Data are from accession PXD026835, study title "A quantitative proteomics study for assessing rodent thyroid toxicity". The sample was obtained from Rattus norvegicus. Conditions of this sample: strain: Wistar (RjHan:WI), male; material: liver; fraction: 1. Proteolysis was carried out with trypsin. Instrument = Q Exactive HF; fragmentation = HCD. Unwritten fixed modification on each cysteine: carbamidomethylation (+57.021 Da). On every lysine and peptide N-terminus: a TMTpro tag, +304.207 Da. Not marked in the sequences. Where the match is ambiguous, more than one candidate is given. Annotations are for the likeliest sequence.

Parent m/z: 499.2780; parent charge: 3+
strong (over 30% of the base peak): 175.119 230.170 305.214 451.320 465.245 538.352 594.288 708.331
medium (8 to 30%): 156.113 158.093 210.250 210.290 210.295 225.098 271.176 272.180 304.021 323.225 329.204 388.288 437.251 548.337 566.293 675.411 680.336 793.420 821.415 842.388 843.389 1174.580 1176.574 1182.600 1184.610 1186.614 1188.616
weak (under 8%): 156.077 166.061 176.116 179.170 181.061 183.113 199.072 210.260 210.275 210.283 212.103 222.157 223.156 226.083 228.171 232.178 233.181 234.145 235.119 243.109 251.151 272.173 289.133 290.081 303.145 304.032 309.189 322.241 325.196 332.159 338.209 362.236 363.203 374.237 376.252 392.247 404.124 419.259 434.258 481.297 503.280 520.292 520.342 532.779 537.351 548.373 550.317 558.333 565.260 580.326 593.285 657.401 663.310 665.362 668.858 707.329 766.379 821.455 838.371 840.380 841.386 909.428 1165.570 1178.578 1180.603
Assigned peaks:
451.320,y1 +K
538.352,y2 +S
675.411,y3 +H
338.209,y3^2
465.245,b1 +C
594.288,b2 +E
708.331,b3 +N
821.415,b4 +L
520.342,y2-H2O
657.401,y3-H2O
329.204,y3-H2O^2
437.251,a1
566.293,a2
680.336,a3
793.420,a4
305.214,tag ion
Peptide call: CENLHSK (confidence 99%)
Modifications: only the fixed ones
Formula: C51[13C]14H108N14[15N]4O19S
Share of listed intensity explained: 42%
Protein's organism: Rattus norvegicus
Precursor neutral mass: 1494.812 Da
Order not shown by the fragments: none